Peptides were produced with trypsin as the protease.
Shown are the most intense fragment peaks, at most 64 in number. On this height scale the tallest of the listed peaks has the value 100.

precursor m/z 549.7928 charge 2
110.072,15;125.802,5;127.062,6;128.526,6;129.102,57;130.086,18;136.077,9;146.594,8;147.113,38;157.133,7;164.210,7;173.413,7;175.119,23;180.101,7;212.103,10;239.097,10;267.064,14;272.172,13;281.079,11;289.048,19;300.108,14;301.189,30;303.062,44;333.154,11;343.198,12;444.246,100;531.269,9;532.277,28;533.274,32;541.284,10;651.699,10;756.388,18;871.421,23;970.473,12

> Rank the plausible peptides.
KVDPATGEPGK [0.99]

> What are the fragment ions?
129.10 [y_1-H2O+]; 147.11 [y_1+]; 301.19 [y_3+]; 871.42 [y_9+]; 756.39 [y_8+]; 130.09 [y_1-NH3+]; 970.47 [y_10+]; 343.20 [b_3+]; 541.28 [parent-NH3++]

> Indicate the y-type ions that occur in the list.
y1, y3, y8, y9 and y10.